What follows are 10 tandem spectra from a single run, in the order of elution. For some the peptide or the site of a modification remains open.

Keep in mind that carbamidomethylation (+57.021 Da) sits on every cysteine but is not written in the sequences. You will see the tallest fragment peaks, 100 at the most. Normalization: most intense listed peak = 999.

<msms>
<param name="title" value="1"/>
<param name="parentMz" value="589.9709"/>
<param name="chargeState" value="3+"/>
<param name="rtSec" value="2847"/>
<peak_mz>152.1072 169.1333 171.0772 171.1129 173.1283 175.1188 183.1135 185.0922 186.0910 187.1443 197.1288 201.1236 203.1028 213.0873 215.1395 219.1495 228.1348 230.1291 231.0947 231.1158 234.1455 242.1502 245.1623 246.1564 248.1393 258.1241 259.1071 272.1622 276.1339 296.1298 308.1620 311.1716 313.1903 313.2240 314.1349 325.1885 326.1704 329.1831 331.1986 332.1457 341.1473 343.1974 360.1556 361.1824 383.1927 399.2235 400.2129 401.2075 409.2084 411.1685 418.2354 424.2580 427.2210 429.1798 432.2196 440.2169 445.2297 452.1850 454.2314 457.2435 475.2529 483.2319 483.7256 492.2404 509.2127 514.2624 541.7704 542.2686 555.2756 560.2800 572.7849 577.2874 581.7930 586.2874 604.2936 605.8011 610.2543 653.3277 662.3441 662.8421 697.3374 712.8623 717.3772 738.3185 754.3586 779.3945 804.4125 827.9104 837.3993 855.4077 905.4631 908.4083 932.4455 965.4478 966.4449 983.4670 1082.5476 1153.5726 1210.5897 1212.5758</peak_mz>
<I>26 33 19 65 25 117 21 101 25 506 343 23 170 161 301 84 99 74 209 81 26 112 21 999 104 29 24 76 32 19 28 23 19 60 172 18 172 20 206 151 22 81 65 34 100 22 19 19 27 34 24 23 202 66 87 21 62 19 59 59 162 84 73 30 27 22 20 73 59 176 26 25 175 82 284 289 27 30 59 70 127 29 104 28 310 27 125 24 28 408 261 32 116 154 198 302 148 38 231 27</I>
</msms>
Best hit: no reliable match
Measured neutral mass: 1766.891 Da

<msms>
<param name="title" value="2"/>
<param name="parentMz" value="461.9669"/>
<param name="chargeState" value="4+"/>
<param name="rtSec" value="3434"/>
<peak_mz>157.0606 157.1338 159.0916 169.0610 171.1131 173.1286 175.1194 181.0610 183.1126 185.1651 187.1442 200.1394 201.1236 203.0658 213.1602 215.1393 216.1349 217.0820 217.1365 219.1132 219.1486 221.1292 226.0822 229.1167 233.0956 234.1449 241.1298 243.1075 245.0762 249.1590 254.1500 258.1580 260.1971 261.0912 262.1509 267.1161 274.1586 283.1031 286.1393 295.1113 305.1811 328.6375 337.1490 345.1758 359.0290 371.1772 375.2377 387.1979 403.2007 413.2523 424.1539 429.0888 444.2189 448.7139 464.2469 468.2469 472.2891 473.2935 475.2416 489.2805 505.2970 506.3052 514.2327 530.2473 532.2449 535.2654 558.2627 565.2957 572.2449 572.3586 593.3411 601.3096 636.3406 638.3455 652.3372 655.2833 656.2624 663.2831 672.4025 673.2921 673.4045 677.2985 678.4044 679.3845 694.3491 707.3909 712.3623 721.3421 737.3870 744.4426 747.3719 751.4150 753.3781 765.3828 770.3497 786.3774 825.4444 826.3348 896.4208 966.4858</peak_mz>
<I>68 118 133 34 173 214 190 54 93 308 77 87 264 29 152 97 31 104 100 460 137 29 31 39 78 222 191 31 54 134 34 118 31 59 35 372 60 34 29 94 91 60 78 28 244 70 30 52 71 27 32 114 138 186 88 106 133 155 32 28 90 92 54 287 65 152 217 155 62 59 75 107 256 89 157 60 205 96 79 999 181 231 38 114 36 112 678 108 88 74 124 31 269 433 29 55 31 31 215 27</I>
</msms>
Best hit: TREGNDLYMEMK[+14.0157]ESK 0.80 / TREGNDLYMEMKE[+14.0157]SK 0.10
Too few site-determining ions to place the modification firmly.
Measured neutral mass: 1843.838 Da
Fragment annotation (first sequence): 216.1349 y2-H2O | 234.1449 y2 | 241.1298 b2-NH3 | 258.1580 b2 | 328.6375 b6-NH3 2+ | 337.1490 b6 2+ | 345.1758 y3-H2O | 387.1979 b3 | 403.2007 EMK[+14.0157] internal | 424.1539 YME internal | 444.2189 b4 | 448.7139 y7 2+ | 505.2970 y4 | 530.2473 y8 2+ | 532.2449 EMK[+14.0157]E internal | 558.2627 b5 | 636.3406 y5 | 655.2833 b6-H2O | 656.2624 b6-NH3 | 673.2921 b6 | 747.3719 y6-H2O | 765.3828 y6 | 786.3774 b7 | 896.4208 y7

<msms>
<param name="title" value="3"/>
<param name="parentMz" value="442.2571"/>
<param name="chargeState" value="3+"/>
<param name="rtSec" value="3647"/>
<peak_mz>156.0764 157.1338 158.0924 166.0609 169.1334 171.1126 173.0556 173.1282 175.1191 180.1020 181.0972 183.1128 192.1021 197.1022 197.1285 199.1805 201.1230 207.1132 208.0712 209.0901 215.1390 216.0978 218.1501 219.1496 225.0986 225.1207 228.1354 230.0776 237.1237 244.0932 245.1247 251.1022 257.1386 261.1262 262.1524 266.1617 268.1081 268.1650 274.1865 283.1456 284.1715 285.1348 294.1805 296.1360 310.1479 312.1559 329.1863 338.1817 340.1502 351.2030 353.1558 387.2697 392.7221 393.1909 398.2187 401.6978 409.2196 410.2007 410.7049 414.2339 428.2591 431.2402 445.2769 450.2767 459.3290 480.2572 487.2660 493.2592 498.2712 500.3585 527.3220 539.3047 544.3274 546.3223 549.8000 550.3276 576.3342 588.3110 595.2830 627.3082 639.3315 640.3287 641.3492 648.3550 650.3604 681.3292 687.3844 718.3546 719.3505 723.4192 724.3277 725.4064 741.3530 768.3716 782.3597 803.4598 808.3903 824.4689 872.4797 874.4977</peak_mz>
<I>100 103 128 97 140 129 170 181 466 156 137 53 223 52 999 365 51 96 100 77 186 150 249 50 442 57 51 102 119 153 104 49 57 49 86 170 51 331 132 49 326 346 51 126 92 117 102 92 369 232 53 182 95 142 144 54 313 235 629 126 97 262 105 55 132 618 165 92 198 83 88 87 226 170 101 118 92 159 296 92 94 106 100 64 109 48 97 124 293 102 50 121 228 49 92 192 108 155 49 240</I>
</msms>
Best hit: LISHAGSLTNLAK 0.70
Measured neutral mass: 1323.749 Da
Fragment annotation: 199.1805 a2 | 201.1230 y2-NH3 | 218.1501 y2 | 445.2769 y4 | 546.3223 y5 | 549.8000 y11 2+ | 803.4598 y8 | 874.4977 y9

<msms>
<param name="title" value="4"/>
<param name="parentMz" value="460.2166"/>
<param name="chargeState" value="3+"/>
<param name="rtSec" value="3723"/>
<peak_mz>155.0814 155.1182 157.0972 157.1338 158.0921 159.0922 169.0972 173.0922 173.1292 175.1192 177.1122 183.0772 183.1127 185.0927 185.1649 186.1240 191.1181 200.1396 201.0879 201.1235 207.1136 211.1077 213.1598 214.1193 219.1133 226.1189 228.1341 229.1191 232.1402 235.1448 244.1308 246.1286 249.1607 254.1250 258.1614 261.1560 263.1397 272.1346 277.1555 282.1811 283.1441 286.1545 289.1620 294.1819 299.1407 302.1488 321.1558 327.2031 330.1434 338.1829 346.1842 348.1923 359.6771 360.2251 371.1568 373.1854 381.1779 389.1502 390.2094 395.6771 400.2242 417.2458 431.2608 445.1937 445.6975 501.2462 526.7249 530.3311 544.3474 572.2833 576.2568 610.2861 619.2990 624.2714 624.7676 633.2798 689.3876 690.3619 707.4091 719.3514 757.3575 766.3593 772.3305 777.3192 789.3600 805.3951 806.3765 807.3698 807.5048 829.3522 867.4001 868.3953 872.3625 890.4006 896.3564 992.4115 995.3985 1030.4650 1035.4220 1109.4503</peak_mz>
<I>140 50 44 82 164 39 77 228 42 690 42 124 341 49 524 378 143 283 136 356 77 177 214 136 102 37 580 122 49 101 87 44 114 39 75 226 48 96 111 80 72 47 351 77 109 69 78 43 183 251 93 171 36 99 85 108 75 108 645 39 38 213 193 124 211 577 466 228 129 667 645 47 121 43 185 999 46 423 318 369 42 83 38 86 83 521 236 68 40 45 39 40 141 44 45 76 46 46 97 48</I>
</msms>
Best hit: INVYYNEATGGR plus a sodium ion in place of a proton (+21.982 Da), site not determined 0.90
Measured neutral mass: 1377.628 Da
Fragment annotation: 158.0921 y1-NH3 | 175.1192 y1 | 200.1396 a2 | 211.1077 b2-NH3 | 228.1341 b2 | 232.1402 y2 | 272.1346 y3-NH3 | 289.1620 y3 | 327.2031 b3 | 373.1854 y4-NH3 | 390.2094 y4 | 445.1937 y8 2+ | 526.7249 y9 2+ | 576.2568 y10 2+ | 624.2714 y11-H2O 2+ | 624.7676 y11-NH3 2+ | 633.2798 y11 2+ | 1035.4220 y9-NH3

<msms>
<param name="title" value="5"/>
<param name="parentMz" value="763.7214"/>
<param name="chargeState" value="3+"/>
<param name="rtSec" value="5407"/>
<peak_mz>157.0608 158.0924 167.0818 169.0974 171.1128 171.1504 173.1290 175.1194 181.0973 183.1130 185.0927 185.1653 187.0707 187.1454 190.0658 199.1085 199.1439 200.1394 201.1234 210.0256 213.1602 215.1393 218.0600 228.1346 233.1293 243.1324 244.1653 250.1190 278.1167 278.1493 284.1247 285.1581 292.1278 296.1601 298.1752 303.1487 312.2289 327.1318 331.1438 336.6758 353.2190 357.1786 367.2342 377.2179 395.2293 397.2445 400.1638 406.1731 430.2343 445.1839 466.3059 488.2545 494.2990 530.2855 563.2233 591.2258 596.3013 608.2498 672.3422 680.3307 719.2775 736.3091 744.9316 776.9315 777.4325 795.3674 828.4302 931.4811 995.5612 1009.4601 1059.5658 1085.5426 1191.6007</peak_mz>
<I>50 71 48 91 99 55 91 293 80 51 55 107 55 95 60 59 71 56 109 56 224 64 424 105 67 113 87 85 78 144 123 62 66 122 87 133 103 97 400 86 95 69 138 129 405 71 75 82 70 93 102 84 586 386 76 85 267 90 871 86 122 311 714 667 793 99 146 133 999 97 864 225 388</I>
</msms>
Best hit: CGINYQPPTVVPGGDLAKVM[+15.9949]R at M+1 0.45 / CGINYQPPTVVP[+15.9949]GGDLAKVMR at M+1 0.45
Too few site-determining ions to place the modification firmly.
Measured neutral mass: 2288.142 Da (M+1 peak)
Fragment annotation (first sequence): 158.0924 y1-NH3 | 175.1194 y1 | 190.0658 a2 | 218.0600 b2 | 278.1493 PPT-H2O internal | 285.1581 GIN internal | 296.1601 PPT internal | 298.1752 PTV internal | 303.1487 a3 | 327.1318 PGGD internal | 331.1438 b3 | 353.2190 VVPG internal | 357.1786 GDLA internal | 395.2293 PPTV internal | 397.2445 PTVV internal | 406.1731 NYQ internal | 445.1839 b4 | 494.2990 PPTVV internal | 530.2855 y10 2+ | 591.2258 b5-NH3 | 608.2498 b5 | 719.2775 b6-NH3 | 736.3091 b6 | 744.9316 y15-CH4SO 2+ | 776.9315 y15 2+ | 777.4325 y15 2+ M+1 | 995.5612 y10-CH4SO | 1059.5658 y10

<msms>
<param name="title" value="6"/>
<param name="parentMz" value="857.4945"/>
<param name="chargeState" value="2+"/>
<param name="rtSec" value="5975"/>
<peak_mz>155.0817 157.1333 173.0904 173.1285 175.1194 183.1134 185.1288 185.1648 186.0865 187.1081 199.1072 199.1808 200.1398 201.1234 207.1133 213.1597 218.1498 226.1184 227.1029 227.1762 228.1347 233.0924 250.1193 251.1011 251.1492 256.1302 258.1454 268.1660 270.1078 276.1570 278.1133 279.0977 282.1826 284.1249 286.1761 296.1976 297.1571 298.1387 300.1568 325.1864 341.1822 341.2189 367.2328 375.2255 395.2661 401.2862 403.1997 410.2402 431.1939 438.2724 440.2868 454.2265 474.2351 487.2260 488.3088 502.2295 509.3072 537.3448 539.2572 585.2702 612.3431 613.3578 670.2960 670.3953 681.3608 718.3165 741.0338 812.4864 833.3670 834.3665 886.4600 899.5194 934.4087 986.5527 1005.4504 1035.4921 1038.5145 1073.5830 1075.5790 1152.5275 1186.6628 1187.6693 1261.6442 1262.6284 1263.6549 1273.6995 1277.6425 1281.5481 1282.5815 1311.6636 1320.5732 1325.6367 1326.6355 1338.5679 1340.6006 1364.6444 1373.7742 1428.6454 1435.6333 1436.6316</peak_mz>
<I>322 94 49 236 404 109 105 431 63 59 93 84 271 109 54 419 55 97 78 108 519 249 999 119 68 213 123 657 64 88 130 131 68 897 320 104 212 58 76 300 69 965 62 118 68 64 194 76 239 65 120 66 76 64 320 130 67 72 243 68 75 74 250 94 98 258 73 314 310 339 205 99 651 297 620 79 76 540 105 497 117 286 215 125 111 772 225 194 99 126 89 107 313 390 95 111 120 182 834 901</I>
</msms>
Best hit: LVEVSLSSSPQVLVEK 0.90
Chemical formula: C76H132N18O26; Monoisotopic mass: 1712.9560 Da; Measured neutral mass: 1712.974 Da; Residues whose order the peaks leave open: L1-V2, E3-V4, P10-V12, E15-K16
Fragment annotation: 185.1648 a2 | 213.1597 b2 | 258.1454 y2-H2O | 276.1570 y2 | 375.2255 y3 | 488.3088 y4 | 812.4864 y7 | 899.5194 y8 | 986.5527 y9 | 1073.5830 y10 | 1186.6628 y11 | 1273.6995 y12

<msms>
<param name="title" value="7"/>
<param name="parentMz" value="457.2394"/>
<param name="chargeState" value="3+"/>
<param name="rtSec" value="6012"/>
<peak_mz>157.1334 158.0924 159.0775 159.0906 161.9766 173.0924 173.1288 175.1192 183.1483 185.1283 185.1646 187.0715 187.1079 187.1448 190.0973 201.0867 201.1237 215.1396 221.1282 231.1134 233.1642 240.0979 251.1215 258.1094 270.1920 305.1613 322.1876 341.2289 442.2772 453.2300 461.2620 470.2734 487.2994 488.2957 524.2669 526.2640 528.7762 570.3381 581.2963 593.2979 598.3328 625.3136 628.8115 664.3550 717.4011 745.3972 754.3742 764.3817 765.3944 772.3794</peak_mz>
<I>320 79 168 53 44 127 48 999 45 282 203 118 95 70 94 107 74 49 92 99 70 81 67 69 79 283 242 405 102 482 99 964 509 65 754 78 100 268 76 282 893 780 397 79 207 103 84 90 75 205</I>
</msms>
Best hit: R[+14.0157]VAEQFTAMFR 0.85
Chemical formula: C61H96N18O16S; Monoisotopic mass: 1368.6972 Da; Measured neutral mass: 1368.696 Da; Residues whose order the peaks leave open: R1-V2
Fragment annotation: 158.0924 y1-NH3 | 173.0924 TA internal | 175.1192 y1 | 201.0867 AE internal | 240.0979 EQ-H2O internal | 258.1094 EQ internal | 270.1920 b2 | 305.1613 y2-NH3 | 322.1876 y2 | 341.2289 b3 | 442.2772 a4 | 453.2300 y3 | 470.2734 b4 | 524.2669 y4 | 570.3381 a5 | 581.2963 b5-NH3 | 598.3328 b5 | 625.3136 y5 | 717.4011 a6 | 745.3972 b6 | 754.3742 y6-H2O | 772.3794 y6

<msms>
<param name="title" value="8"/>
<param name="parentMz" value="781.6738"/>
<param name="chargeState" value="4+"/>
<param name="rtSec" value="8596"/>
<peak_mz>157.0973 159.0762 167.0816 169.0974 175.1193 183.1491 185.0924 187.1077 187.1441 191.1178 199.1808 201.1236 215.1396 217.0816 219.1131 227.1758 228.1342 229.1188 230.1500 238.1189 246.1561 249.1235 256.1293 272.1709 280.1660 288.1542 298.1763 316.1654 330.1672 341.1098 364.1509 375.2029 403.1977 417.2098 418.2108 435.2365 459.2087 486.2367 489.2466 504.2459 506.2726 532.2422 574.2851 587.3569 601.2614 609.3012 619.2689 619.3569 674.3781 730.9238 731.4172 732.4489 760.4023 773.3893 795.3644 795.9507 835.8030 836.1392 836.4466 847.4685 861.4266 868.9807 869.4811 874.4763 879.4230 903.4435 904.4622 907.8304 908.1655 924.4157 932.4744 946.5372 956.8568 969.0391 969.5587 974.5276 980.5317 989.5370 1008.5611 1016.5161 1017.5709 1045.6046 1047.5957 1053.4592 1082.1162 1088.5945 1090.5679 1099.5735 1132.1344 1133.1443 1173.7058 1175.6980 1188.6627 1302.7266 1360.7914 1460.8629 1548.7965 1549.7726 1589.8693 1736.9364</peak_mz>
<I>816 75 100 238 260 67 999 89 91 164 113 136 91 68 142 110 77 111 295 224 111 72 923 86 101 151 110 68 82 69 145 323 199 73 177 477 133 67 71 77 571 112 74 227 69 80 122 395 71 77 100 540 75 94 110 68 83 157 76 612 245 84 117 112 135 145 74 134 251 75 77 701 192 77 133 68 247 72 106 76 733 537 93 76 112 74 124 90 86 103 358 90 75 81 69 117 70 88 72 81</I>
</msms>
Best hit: SPAFTELETKPSIFETGIKVVDLLAPYR at M+2 0.99
Chemical formula: C145H229N33O43; Monoisotopic mass: 3120.6747 Da; Measured neutral mass: 3122.666 Da (M+2 peak); Residues whose order the peaks leave open: S1-P2, E6-L7, E8-F14, E15-I18, D22-L23, P26-Y27
Fragment annotation: 157.0973 a2 | 159.0762 TG internal | 167.0816 b2-H2O | 169.0974 PA internal | 175.1193 y1 | 185.0924 b2 | 191.1178 AF-CO internal | 199.1808 LL-CO internal | 201.1236 SI internal | 219.1131 AF internal | 227.1758 LL internal | 228.1342 a3 | 229.1188 DL internal | 230.1500 TK internal | 238.1189 b3-H2O | 249.1235 FT internal | 256.1293 b3 | 280.1660 PSI-H2O internal | 298.1763 PSI internal | 316.1654 PAF internal | 375.2029 a4 | 403.1977 b4 | 418.2108 y3-NH3 | 435.2365 y3 | 486.2367 b5-H2O | 489.2466 y4-NH3 | 504.2459 b5 | 506.2726 y4 | 574.2851 PSIFE internal | 587.3569 y10 2+ | 619.3569 y5 | 847.4685 y7 | 946.5372 y8 | 1045.6046 y9 | 1173.7058 y10 | 1188.6627 y21 2+ | 1548.7965 b14

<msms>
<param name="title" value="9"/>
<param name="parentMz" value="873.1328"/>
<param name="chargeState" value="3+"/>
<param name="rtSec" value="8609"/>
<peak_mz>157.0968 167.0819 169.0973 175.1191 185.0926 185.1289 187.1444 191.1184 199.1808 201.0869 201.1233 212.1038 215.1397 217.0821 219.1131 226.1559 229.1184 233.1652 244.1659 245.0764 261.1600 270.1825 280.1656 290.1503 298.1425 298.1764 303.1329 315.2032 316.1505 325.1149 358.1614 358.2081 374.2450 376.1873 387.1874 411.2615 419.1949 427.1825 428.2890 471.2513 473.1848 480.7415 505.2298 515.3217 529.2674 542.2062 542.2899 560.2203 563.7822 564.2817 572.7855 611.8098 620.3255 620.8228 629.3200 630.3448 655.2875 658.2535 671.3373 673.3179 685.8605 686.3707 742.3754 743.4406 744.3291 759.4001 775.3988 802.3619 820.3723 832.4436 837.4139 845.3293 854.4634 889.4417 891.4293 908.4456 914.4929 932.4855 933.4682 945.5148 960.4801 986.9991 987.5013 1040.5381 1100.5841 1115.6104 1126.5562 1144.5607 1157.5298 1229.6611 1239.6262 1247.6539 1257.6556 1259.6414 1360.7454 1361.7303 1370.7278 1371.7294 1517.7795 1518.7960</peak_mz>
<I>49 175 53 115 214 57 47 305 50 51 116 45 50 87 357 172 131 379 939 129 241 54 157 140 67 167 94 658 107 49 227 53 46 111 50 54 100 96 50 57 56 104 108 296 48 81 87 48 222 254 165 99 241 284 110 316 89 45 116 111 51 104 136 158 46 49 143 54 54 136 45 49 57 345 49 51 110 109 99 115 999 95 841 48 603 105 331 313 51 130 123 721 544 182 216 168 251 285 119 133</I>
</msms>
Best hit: AFAEAE[+14.0157]K[+14.0157]NAPSIIFIDEIDSIAPK 0.70 / AFAE[+14.0157]AE[+14.0157]KNAPSIIFIDEIDSIAPK 0.10 / AFAE[+14.0157]AEK[+14.0157]NAPSIIFIDEIDSIAPK 0.05
Too few site-determining ions to place the modification firmly.
Measured neutral mass: 2616.377 Da
Fragment annotation (first sequence): 157.0968 PS-CO internal | 167.0819 PS-H2O internal | 169.0973 AP internal | 185.0926 PS internal | 185.1289 IA internal | 191.1184 a2 | 201.0869 AE internal | 201.1233 SI internal | 217.0821 DE-CO internal | 219.1131 b2 | 226.1559 y2-H2O | 229.1184 ID internal | 233.1652 IF-CO internal | 244.1659 y2 | 245.0764 DE internal | 261.1600 IF internal | 290.1503 b3 | 298.1425 IDS-H2O internal | 298.1764 y3-NH3 | 315.2032 y3 | 316.1505 IDS internal | 358.1614 IDE internal | 374.2450 IIF internal | 376.1873 FID internal | 387.1874 DSIA internal | 411.2615 y4-NH3 | 419.1949 b4 | 428.2890 y4 | 473.1848 DEID internal | 480.7415 b9 2+ | 505.2298 FIDE internal | 515.3217 y5 | 529.2674 b10 2+ | 542.2899 y10-NH3 2+ | 563.7822 b11-H2O 2+ | 564.2817 b11-NH3 2+ | 572.7855 b11 2+ | 620.3255 b12-H2O 2+ | 620.8228 b12-NH3 2+ | 629.3200 b12 2+ | 630.3448 y6 | 685.8605 b13 2+ | 743.4406 y7 | 759.4001 b14 2+ | 775.3988 b7 | 854.4634 y8-H2O | 889.4417 b8 | 932.4855 a9 | 960.4801 b9 | 987.5013 y9 | 1100.5841 y10 | 1126.5562 b11-H2O | 1144.5607 b11 | 1229.6611 y11-H2O | 1239.6262 b12-H2O | 1247.6539 y11 | 1257.6556 b12 | 1360.7454 y12 | 1370.7278 b13 | 1371.7294 b13 M+1 | 1517.7795 b14 | 1518.7960 b14 M+1

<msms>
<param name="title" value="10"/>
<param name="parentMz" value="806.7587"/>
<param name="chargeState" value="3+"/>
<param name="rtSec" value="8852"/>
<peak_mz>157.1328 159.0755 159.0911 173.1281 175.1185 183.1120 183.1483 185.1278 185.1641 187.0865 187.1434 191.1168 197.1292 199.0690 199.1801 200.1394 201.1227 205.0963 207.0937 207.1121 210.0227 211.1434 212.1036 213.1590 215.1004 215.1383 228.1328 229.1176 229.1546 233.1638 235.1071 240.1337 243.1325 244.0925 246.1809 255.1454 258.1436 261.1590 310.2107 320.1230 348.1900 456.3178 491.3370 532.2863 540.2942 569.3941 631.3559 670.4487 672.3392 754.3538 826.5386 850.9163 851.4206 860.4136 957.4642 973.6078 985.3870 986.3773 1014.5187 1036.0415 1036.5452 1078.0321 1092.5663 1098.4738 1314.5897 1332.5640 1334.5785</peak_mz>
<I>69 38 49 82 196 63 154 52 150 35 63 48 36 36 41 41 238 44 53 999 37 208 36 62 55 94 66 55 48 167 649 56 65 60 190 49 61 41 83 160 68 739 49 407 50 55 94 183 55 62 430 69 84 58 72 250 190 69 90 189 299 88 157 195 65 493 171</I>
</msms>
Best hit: SFIGTDAFQEVDIFGVTLPIVK with a sodium ion in place of a proton (+21.982 Da) (unlocalised) 0.40
Measured neutral mass: 2417.254 Da
Fragment annotation: 159.0755 GT internal | 173.1281 VT-CO internal | 183.1120 VT-H2O internal | 183.1483 LP-CO internal | 185.1641 IV-CO internal | 187.1434 TL-CO internal | 197.1292 TL-H2O internal | 201.1227 VT internal | 205.0963 FG internal | 207.1121 a2 | 211.1434 LP internal | 213.1590 IV internal | 215.1004 VD internal | 215.1383 TL internal | 229.1176 EV internal | 229.1546 y2-NH3 | 233.1638 FI-CO internal | 235.1071 b2 | 240.1337 GVT-H2O internal | 246.1809 y2 | 258.1436 GVT internal | 261.1590 FI internal | 310.2107 PIV internal | 348.1900 b3 | 456.3178 y4 | 670.4487 y6 | 826.5386 y8 | 973.6078 y9 | 1036.0415 y19 2+ | 1036.5452 y19 2+ M+1 | 1332.5640 b12

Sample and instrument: The proteins were cleaved with trypsin. Data were collected on Q Exactive.